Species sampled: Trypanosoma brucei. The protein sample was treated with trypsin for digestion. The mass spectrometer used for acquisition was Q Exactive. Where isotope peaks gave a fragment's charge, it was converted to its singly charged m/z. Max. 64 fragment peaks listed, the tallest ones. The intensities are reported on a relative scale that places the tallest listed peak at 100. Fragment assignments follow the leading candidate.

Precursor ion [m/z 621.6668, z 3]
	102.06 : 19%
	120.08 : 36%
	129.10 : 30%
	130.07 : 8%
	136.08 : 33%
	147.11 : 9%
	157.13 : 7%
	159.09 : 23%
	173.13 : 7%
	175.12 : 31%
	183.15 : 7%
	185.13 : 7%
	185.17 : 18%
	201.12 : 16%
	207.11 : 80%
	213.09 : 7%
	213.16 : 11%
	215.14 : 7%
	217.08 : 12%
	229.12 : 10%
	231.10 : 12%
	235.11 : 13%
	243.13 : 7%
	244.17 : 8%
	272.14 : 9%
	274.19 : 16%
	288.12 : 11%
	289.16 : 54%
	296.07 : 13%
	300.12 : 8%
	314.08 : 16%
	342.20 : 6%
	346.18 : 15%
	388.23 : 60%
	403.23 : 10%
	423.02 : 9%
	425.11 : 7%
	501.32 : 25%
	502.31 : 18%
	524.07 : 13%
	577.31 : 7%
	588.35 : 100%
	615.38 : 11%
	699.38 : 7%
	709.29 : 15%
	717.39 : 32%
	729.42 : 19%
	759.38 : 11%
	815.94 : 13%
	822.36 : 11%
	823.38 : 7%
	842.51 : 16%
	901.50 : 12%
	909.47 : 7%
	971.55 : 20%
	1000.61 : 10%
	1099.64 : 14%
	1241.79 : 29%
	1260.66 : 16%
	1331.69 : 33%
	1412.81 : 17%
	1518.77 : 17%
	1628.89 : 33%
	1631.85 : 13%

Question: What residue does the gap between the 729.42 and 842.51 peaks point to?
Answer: A difference of 113.09 is observed; it matches leucine or isoleucine (L/I), residue mass 113.08.

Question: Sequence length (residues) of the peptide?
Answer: Number of residues: 16.

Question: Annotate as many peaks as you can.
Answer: 175.12: y1 +R | 274.19: y2 +V | 403.23: y3 +E | 615.38: y5 +LV | 729.42: y6 +N | 842.51: y7 +L | 971.55: y8 +E | 1099.64: y9 +K | 1412.81: y12 +ALE | 1628.89: y14 +SE | 235.11: b2 +SF | 207.11: a2 | 288.12: int. SEA | 342.20: int. LVE | 102.06: imm(E) | 120.08: imm(F)

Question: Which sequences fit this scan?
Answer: SFSEALEKELNLVEVR
Match confidence: confident

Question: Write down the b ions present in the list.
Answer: b2.

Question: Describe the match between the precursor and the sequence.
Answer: Theoretical m/z 621.6668; mass error 0.0 ppm.

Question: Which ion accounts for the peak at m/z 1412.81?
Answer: mz=1412.81; ion=y12; description=the last 12 residues (ALEKELNLVEVR), charge 1+